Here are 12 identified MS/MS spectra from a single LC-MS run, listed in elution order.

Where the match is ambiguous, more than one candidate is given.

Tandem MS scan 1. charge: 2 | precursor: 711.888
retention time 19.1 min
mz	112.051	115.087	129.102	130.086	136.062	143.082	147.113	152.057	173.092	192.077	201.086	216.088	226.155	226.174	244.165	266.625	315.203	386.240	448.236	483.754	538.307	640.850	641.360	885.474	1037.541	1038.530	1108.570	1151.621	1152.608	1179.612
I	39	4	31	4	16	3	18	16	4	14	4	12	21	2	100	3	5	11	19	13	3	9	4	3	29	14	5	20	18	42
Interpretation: AAPAARPVTSDAAPK (0.90)
Fragment assignments: y1 (147.113), y2 (244.165), y3 (315.203), y4 (386.240), y9 (885.474), y13²⁺ (640.850), b2 (143.082), b6 (538.307), b11 (1037.541), b12 (1108.570), b13 (1179.612), y1-H2O (129.102), y1-NH3 (130.086), y2-H2O (226.155), a2 (115.087), a13 (1151.621)

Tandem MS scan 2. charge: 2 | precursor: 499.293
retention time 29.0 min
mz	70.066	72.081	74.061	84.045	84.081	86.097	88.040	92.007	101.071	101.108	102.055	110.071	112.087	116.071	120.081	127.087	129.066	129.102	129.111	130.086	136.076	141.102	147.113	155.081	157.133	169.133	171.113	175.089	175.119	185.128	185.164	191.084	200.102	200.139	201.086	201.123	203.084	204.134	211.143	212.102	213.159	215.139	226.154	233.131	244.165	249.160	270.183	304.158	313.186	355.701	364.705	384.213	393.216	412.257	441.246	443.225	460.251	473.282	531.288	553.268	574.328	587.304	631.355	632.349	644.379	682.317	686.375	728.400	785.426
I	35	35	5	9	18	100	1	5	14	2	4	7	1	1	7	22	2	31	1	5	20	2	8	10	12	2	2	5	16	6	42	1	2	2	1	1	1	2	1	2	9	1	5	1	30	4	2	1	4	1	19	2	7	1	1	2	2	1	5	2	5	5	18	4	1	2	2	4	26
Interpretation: VIGPGGTQIR (0.98)
Fragment assignments: y1 (175.119), y5 (574.328), y6 (631.355), y7 (728.400), y7²⁺ (364.705), y8 (785.426), y8²⁺ (393.216), b2 (213.159), b3 (270.183), y7-H2O²⁺ (355.701), y8-H2O²⁺ (384.213), y9-NH3²⁺ (441.246), a2 (185.164), int. GP-CO (127.087), int. GP (155.081), int. IG (171.113), int. GPG (212.102), immonium P (70.066), immonium V (72.081), immonium T (74.061), immonium Q-NH3 (84.045), immonium L/I (86.097), immonium Q (101.071), immonium R-NH3 (112.087)

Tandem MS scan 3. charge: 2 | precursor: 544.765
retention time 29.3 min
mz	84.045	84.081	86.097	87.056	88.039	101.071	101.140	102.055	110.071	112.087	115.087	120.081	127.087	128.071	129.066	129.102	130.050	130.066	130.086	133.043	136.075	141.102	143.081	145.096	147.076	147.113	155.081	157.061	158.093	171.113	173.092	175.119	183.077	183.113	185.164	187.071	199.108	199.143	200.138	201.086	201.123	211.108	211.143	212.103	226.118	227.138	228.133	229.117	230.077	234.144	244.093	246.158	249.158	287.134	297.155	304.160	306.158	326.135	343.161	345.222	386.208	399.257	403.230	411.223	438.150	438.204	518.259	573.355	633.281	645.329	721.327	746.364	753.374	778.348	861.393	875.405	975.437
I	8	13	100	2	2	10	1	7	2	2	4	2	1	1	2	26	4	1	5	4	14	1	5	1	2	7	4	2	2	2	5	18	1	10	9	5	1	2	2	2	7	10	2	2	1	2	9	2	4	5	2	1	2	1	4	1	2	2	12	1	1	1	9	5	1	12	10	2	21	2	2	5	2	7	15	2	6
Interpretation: LNDIDDVER (0.99)
Fragment assignments: y1 (175.119), y2 (304.160), y3 (403.230), y4 (518.259), y5 (633.281), y6 (746.364), y7 (861.393), y8 (975.437), b2 (228.133), b3 (343.161), y1-NH3 (158.093), y2-NH3 (287.134), y3-NH3 (386.208), b2-NH3 (211.108), b3-NH3 (326.135), a2 (200.138), int. DI-CO (201.123), int. DI (229.117), int. ND (230.077), immonium E-H2O (84.045), immonium L/I (86.097), immonium N (87.056), immonium D (88.039), immonium E (102.055), immonium R-NH3 (112.087)

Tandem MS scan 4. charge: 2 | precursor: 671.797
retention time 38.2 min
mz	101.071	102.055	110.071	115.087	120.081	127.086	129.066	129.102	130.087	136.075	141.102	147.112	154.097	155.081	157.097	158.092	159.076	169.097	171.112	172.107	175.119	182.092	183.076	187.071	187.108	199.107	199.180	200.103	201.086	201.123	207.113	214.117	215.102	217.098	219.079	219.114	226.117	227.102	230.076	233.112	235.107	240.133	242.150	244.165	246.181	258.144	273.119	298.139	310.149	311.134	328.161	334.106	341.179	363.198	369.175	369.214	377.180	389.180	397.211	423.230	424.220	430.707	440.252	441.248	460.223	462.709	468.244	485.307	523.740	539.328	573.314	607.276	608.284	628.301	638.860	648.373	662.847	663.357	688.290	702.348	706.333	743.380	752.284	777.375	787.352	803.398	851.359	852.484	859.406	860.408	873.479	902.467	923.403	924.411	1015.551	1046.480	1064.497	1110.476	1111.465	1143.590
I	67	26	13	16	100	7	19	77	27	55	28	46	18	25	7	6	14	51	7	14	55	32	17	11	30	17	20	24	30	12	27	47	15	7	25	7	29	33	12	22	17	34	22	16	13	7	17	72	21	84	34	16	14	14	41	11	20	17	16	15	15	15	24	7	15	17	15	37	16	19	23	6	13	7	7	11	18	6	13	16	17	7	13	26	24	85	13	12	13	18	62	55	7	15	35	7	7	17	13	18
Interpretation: FSEKDVAM[+15.9949]ADVD (0.90)
Fragment assignments: y2 (233.112), b2 (235.107), b5 (607.276), b6 (706.333), b7 (777.375), b8 (924.411), b8²⁺ (462.709), b10 (1110.476), y2-H2O (215.102), b2-H2O (217.098), b8-CH4SO (860.408), b10-CH4SO (1046.480), a2 (207.113), immonium E (102.055), immonium F (120.081)
Probable co-eluting peptide: QAQLVTEINNGR (2+), giving y1 (175.119), b2 (200.103), b3 (328.161), y4 (460.223), y6 (702.348), y7 (803.398), y8 (902.467), y9 (1015.551)

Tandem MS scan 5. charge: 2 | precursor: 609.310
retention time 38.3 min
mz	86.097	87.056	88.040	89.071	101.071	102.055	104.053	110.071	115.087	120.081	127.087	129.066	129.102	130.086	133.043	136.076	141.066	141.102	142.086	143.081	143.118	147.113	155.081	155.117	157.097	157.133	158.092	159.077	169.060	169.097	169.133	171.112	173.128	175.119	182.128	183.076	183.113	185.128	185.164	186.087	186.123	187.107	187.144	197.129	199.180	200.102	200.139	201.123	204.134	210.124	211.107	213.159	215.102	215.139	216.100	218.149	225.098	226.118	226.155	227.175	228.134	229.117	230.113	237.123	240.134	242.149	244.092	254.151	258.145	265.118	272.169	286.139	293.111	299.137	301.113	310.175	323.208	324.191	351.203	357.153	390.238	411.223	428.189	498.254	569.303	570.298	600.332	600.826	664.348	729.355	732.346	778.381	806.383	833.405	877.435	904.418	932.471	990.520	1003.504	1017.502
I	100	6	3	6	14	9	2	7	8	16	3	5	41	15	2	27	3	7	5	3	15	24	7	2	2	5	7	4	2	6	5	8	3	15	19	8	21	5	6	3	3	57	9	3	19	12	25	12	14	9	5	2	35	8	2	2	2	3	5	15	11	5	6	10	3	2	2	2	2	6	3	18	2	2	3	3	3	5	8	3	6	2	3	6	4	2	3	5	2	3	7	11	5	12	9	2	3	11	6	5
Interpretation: DVAVTYASTYK (0.90)
Fragment assignments: y1 (147.113), y2 (310.175), y3 (411.223), y4 (498.254), y7 (833.405), y8 (932.471), y9 (1003.504), b2 (215.102), b3 (286.139), y1-H2O (129.102), y1-NH3 (130.086), a1 (88.040), a2 (187.107), a3 (258.145), immonium Y (136.076)

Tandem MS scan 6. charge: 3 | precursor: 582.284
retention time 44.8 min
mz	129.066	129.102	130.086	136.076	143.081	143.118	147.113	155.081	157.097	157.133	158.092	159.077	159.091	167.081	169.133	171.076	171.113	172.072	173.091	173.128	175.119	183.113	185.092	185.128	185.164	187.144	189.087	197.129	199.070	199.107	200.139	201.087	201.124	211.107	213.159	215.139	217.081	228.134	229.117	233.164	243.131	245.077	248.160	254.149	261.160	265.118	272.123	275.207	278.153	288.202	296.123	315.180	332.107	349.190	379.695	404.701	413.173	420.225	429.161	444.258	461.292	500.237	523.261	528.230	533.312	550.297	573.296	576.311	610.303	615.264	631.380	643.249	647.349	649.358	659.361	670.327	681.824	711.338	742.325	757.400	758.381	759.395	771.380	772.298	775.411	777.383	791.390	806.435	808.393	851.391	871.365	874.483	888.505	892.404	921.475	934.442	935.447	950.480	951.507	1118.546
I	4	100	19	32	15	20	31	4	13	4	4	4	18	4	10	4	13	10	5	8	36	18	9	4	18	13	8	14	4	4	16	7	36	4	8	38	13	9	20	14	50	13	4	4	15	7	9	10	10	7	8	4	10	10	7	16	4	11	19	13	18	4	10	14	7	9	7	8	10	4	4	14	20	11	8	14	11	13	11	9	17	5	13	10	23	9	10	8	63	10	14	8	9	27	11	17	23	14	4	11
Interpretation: VPSEDVDEVQADWKK (0.99)
Fragment assignments: y1 (147.113), y2 (275.207), y3 (461.292), y4 (576.311), y5 (647.349), y6 (775.411), y7 (874.483), y9 (1118.546), b2 (197.129), b5 (528.230), b7 (742.325), b8 (871.365), y1-H2O (129.102), y1-NH3 (130.086), y3-NH3 (444.258), y6-H2O (757.400), y6-NH3 (758.381), y6-NH3²⁺ (379.695), a2 (169.133), a5 (500.237), int. SED (332.107), int. PSED (429.161), immonium W (159.091)

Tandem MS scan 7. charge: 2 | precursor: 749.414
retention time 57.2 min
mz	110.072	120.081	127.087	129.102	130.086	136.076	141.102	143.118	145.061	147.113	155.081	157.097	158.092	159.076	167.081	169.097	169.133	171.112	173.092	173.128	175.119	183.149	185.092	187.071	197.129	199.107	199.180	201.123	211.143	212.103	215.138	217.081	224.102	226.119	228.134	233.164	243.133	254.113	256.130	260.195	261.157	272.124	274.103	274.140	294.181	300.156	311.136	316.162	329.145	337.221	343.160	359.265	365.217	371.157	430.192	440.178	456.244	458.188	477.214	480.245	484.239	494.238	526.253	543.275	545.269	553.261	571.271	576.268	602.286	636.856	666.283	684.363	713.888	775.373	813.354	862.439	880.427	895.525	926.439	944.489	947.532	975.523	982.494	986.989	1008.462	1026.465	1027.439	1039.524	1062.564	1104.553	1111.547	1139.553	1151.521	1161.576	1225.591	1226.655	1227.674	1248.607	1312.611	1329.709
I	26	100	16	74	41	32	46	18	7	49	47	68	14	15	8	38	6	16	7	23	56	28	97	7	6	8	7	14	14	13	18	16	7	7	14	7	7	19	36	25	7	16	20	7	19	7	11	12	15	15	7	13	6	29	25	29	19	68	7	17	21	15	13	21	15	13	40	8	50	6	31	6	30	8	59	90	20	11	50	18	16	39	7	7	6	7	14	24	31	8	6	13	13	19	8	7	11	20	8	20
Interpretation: APGPIDTESTGIVIK (0.99)
Fragment assignments: y1 (147.113), y2 (260.195), y3 (359.265), y9 (947.532), y10 (1062.564), y12²⁺ (636.856), y13 (1329.709), y14²⁺ (713.888), b2 (169.097), b3 (226.119), b11 (1026.465), b12 (1139.553), y1-H2O (129.102), y1-NH3 (130.086), b11-H2O (1008.462), a2 (141.102)
Probable co-eluting peptide: SPSGEIIFGGETM[+15.9949]R (2+), giving y1 (175.119), b2 (185.092), b3 (272.124), b4 (329.145), b5 (458.188), b6 (571.271), y6 (666.283), y7 (813.354), y8 (926.439), y9 (1039.524), y11 (1225.591), y12 (1312.611)

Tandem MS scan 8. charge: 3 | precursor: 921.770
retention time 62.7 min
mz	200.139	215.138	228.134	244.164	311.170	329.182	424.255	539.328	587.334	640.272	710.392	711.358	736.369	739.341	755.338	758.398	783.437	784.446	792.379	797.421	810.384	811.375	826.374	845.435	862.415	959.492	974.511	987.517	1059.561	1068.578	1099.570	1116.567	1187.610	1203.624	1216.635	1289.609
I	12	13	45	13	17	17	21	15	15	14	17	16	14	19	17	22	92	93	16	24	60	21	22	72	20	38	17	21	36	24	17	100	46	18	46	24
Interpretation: EIM[+15.9949]EHVAPAGSM[+15.9949]YQAGTLSGNPLAMR (0.90)
Fragment assignments: y5 (587.334), y7 (758.398), y8 (845.435), y10 (1059.561), y12 (1187.610), b6 (755.338), b7 (826.374), a2 (215.138)

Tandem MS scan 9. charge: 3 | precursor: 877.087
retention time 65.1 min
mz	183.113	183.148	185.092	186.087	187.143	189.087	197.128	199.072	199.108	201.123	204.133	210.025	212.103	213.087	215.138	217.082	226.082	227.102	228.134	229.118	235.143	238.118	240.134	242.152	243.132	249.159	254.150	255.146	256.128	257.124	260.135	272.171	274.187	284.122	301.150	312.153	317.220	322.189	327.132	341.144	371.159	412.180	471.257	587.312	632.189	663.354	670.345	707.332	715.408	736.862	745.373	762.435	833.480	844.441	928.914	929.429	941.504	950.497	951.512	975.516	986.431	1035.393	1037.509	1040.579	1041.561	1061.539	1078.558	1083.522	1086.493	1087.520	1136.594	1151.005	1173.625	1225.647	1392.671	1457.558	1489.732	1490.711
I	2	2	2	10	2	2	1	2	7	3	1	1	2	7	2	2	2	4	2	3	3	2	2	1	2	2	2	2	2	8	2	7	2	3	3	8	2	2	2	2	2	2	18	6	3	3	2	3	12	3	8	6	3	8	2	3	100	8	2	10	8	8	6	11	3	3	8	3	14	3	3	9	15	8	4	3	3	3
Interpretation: GTIDQM[+15.9949]EEDLANAGQVPETTQLPR (0.90)
Fragment assignments: y2 (272.171), y6 (715.408), y7 (844.441), y8 (941.504), y8²⁺ (471.257), y9 (1040.579), y11 (1225.647), b9 (1035.393), y2-NH3 (255.146), b3-H2O (254.150), int. AN (186.087), int. TI-CO (187.143), int. VP (197.128), int. PE-CO (199.108), int. ID-CO (201.123), int. TI (215.138), int. PE (227.102), int. QV (228.134), int. ID (229.118), int. ANA (257.124)

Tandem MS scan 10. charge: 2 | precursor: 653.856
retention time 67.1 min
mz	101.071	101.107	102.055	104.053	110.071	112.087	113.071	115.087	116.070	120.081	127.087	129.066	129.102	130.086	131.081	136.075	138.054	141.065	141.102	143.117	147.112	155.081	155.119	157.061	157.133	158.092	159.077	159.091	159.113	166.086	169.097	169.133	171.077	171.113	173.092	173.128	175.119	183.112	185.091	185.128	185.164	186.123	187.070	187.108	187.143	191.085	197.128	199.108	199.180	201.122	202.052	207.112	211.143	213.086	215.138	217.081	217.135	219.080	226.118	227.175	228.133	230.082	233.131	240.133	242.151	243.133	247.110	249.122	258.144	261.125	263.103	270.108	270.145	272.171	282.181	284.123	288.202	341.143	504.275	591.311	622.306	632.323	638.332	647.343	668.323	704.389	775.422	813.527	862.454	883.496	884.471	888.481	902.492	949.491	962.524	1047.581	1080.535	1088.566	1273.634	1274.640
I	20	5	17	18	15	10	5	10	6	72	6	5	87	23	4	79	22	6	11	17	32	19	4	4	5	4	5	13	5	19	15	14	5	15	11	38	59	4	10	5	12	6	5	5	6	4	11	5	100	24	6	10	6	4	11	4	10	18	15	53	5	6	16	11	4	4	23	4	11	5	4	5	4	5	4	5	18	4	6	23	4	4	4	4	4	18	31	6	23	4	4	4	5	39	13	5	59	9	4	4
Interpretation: IIMSSALSSELR (0.99)
Fragment assignments: y1 (175.119), y2 (288.202), y4 (504.275), y5 (591.311), y6 (704.389), y7 (775.422), y8 (862.454), y9 (949.491), y10 (1080.535), b2 (227.175), y1-NH3 (158.092), a2 (199.180), immonium E (102.055), immonium M (104.053), immonium R-NH3 (112.087)

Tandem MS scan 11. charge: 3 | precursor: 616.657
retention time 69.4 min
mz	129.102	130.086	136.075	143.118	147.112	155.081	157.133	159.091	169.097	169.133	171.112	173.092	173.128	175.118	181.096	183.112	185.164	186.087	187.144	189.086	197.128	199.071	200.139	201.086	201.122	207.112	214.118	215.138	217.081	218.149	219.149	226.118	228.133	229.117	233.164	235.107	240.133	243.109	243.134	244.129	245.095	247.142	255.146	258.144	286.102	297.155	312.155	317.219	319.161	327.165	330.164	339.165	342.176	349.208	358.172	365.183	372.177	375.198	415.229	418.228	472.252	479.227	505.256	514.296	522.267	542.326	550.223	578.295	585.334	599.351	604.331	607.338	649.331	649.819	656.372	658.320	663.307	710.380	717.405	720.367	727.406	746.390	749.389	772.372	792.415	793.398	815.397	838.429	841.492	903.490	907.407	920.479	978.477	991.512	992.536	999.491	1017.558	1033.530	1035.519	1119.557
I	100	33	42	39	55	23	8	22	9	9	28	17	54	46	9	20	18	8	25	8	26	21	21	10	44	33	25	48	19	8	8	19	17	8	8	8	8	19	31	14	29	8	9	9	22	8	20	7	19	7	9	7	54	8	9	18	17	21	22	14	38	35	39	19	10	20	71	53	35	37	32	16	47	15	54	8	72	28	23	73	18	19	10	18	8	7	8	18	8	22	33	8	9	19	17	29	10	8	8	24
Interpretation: VNQIGSISESIAAVNM[+15.9949]AK (0.99)
Fragment assignments: y1 (147.112), y2 (218.149), y3 (365.183), y4 (479.227), y5 (578.295), y6 (649.331), y7 (720.367), y9 (920.479), b2 (214.118), b3 (342.176), y1-H2O (129.102), y1-NH3 (130.086), y2-H2O (200.139), y2-NH3 (201.122), y4-CH4SO (415.229), y5-CH4SO (514.296), y6-CH4SO (585.334), y7-CH4SO (656.372), int. IGS-H2O (240.133), int. IGS (258.144), int. ISE-H2O (312.155), int. ISE (330.164)

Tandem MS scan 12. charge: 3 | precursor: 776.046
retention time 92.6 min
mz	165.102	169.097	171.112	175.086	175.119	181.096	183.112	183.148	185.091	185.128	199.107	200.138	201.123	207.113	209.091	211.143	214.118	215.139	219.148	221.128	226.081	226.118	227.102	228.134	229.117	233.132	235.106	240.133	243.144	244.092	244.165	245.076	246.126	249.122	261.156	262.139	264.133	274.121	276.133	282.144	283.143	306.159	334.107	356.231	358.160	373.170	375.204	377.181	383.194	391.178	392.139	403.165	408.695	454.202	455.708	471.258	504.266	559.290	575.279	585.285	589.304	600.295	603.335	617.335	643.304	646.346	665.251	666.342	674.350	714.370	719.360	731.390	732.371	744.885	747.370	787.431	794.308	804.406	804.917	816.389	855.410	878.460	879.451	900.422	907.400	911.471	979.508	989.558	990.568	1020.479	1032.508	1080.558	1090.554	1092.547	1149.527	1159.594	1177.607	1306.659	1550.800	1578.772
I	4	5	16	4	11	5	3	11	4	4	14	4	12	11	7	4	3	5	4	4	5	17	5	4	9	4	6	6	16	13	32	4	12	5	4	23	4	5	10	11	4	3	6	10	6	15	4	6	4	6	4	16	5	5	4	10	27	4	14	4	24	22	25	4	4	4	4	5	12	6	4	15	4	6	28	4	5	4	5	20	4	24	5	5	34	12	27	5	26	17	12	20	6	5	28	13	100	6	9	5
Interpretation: NKIDEFC[+57.0215]LEPTTFQVLEDK (0.99)
Fragment assignments: y2 (262.139), y3 (391.178), y4 (504.266), y5 (603.335), y6 (731.390), y7 (878.460), y8 (979.508), y9 (1080.558), y10 (1177.607), y10²⁺ (589.304), y11 (1306.659), b2 (243.144), b3 (356.231), b4 (471.258), b5 (600.295), b6 (747.370), b7 (907.400), b7²⁺ (454.202), b8 (1020.479), b9 (1149.527), y3-H2O (373.170), y6-NH3 (714.370), y10-H2O (1159.594), y14-NH3²⁺ (855.410), b2-NH3 (226.118), int. PT-CO (171.112), int. PT-H2O (181.096), int. PT (199.107), int. QV-CO (200.138), int. ID-CO (201.123), int. EP-H2O (209.091), int. TF-CO (221.128), int. EP (227.102), int. QV (228.134), int. ID (229.117), int. DE (245.076), int. C[+57.0215]L-CO (246.126), int. TF (249.122), int. C[+57.0215]L (274.121), int. FQ (276.133), int. IDE (358.160), int. FQV (375.204), int. TFQ (377.181), int. C[+57.0215]LE (403.165), int. PTTFQ (575.279), int. PTTFQV (674.350)

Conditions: The sample was sourced from Phaeocystis antarctica. The study examines how the Antarctic haptophyte Phaeocystis antarctica responds to a matrix of iron and vitamin B12 conditions, testing whether it requires B12. Cultures were analysed by label-free shotgun proteomics with proteogenomics, which detected a B12-independent methionine synthase fusion protein (MetE-fusion). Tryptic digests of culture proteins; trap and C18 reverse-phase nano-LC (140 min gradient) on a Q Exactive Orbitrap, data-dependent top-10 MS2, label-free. Proteolysis was carried out with trypsin. The spectra were recorded on Q Exactive.